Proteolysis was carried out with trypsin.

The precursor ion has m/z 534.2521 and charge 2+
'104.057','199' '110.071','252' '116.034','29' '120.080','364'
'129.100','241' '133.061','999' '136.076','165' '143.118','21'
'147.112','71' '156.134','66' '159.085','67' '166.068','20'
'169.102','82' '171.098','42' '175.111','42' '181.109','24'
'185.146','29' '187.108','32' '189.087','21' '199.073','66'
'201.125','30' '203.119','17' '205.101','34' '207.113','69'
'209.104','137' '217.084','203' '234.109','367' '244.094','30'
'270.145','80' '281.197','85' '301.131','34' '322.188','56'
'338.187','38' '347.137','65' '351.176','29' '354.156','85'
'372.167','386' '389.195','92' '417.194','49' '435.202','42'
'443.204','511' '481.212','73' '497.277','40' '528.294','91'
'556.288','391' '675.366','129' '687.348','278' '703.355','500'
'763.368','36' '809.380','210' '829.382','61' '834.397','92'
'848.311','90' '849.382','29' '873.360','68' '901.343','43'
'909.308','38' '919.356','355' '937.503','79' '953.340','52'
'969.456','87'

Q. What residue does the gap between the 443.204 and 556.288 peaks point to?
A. Subtraction gives 113.084, which matches the residue mass of leucine or isoleucine (L/I) (113.084).

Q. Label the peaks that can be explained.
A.
  133.06 y1 +N
  234.11 y2 +T
  372.17 b3 +AYH
  443.20 b4 +A
  556.29 b5 +L
  703.36 b6 +F
  834.40 b7 +M
  116.03 y1-NH3
  217.08 y2-NH3
  347.14 y3-H2O
  354.16 b3-H2O
  207.11 a2
  528.29 a5
  675.37 a6
  181.11 int HA-CO
  209.10 int HA
  301.13 int YH
  322.19 int HAL
  110.07 imm(H)
  120.08 imm(F)
  136.08 imm(Y)

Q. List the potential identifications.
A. AYHALFMTN [99%]

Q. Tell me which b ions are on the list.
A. b3, b4, b5, b6 and b7.

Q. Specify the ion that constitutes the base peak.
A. Peak m/z 133.061 -> y1: the last residue (N), charge 1+.

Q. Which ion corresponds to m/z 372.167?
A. m/z 372.167 is b3: the first 3 residues (AYH), charge 1+.